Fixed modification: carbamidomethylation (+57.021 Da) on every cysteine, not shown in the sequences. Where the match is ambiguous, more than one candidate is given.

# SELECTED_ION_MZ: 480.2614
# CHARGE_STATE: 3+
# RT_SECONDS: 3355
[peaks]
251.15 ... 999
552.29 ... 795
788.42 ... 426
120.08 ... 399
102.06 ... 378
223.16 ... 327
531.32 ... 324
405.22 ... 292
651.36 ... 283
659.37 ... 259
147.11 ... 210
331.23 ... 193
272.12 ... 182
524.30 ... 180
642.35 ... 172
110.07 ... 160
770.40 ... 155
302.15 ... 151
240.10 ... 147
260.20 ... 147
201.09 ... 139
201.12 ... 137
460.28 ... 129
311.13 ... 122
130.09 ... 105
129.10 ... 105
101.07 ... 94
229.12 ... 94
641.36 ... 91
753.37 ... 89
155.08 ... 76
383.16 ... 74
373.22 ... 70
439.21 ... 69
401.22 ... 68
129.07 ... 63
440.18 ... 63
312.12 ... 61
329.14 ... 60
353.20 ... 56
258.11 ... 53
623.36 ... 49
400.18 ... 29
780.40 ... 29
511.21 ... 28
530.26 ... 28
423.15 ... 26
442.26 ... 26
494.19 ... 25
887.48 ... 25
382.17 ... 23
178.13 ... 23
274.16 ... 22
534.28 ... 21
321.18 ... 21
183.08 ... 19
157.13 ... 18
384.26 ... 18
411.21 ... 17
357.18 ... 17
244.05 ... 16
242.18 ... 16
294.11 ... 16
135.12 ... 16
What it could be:
* HLPGFVEQAEALK: very strong
Mods: none | Share of listed intensity explained: 90% | Cleavages seen: 10 of 12 | Source protein: Peroxiredoxin-5, mitochondrial (PRDX5, P30044) | Organism: Homo sapiens | Precursor neutral mass: 1437.762 Da | Residues the ladder does not order: H1-L2, P3-G4
What each peak is: b2 251.15, b5 552.29, y7 788.42, F immonium 120.08, E immonium 102.06, a2 223.16, y5 531.32, b4 405.22, b6 651.36, y6 659.37, y1 147.11, y3 331.23, internal-AEA 272.12, a5 524.30, y6-NH3 642.35, H immonium 110.07, y7-H2O 770.40, internal-PGF 302.15, internal-EQ-H2O 240.10, y2 260.20, internal-AE 201.09, internal-VE-CO 201.12, y4 460.28, internal-EQA-H2O 311.13, y1-NH3 130.09, y1-H2O 129.10, Q immonium 101.07, internal-VE 229.12, y6-H2O 641.36, internal-PG 155.08, internal-PGFV 401.22, internal-EQA 329.14, internal-EQ 258.11, a6 623.36, internal-QAEA 400.18, b7 780.40, y4-H2O 442.26, y8 887.48, b5-H2O 534.28, y6-H2O++ 321.18, internal-AE-H2O 183.08, internal-VEQ 357.18, y2-H2O 242.18

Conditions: Source species: Homo sapiens. Conditions of this sample: strain: HCA2-hTert; material: primary fibroblasts; genotype: ATG7 knockout; treatment: heavy SILAC labeling (13C6 Arg, 13C6 Lys); time: 6 days of labeling; medium: SILAC MEM with 15% dialyzed FBS; setting: confluent quiescent culture. Fragmentation type: HCD.